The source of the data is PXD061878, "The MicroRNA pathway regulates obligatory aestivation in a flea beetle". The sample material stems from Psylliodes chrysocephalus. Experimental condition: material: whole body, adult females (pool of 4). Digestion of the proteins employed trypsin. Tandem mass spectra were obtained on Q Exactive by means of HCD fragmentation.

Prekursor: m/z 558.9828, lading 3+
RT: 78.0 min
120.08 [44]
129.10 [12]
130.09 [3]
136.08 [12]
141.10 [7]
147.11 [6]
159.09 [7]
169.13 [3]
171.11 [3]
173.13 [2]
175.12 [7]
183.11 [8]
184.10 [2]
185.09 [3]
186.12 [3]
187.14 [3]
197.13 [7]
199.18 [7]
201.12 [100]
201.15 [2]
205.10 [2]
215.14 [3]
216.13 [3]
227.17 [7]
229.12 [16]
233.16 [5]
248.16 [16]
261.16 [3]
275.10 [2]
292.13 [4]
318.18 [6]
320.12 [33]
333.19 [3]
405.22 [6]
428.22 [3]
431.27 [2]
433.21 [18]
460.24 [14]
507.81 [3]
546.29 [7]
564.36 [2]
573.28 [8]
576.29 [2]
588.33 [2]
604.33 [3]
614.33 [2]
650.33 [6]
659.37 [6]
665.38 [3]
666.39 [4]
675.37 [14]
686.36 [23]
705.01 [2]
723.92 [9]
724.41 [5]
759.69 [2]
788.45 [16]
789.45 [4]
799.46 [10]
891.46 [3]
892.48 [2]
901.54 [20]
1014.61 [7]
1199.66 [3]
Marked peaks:
| m/z | ion |
|---|---|
| 201.12 | a2 |
| 120.08 | immonium F |
| 320.12 | DGF internal |
| 901.54 | y8 |
| 433.21 | LDGF internal |
| 788.45 | y7 |
| 229.12 | b2 |
| 248.16 | y2 |
| 675.37 | y6 |
| 460.24 | y4 |
| 129.10 | y1-18 |
| 723.92 | y13(2+) |
| 199.18 | LI-28 internal |
| 227.17 | LI internal |
| 1014.61 | y9 |
| 318.18 | GFL internal |
| 147.11 | y1 |
| 233.16 | FL-28 internal |
| 666.39 | y12(2+) |
| 130.09 | y1-17 |
| 216.13 | SK internal |
| 428.22 | SKPD internal |
| 507.81 | y9(2+) |
| 261.16 | FL internal |
| 564.36 | y10(2+) |
| 431.27 | GFLI internal |
| 588.33 | y5 |
| 205.10 | GF internal |
Possible peptides:
  DLDGFLILLSKPDTK: confident
Modifications: none | Molecular formula: C77H127N17O24 | Theoretical neutral mass: 1673.9240 Da | Explained intensity: 68% | Cleavages seen: 11 of 14 | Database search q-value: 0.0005 | Protein match: TOG domain-containing protein (PSYICH_LOCUS10983, A0A9P0CZL1) | Order not fixed by the main ion series: D1-L2, G4-F5, P12-D13